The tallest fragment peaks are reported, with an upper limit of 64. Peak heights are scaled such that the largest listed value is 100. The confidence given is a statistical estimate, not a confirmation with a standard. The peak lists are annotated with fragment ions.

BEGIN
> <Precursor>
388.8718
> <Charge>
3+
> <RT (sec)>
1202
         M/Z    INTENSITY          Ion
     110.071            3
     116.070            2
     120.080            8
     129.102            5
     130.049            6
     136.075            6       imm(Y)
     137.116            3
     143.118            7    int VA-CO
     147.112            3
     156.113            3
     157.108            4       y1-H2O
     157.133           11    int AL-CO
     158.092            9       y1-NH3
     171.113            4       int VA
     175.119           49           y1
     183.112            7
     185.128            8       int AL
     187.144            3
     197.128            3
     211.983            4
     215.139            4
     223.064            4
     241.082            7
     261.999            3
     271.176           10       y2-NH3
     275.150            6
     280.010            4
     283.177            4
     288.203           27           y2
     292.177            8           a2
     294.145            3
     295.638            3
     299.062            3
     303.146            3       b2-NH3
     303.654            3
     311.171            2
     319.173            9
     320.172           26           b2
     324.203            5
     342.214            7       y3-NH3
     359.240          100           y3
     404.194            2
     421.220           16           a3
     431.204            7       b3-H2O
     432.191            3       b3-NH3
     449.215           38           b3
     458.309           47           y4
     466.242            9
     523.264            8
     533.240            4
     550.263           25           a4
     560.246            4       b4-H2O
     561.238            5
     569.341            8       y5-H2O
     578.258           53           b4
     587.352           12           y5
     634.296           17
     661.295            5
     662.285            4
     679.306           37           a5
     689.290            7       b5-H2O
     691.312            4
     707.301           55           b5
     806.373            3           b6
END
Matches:
* RYEEEVALR (confident, 99%)
Modifications: none
Formula: C50H81N15O17
Theoretical neutral mass: 1163.5935 Da
Mass error: +0.1 ppm
Share of listed intensity explained: 78%
Cleavages seen: 7 of 8
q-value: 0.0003

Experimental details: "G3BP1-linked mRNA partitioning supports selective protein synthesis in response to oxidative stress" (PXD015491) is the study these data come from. The sample comes from Homo sapiens. Experimental condition: strain: PC-3; material: cells; extract: streptavidin pull-down of APEX-biotinylated proteins; silac mix: light empty-vector APEX control and heavy APEX-G3BP1. Digested with trypsin. Measured on Orbitrap Fusion Lumos (HCD).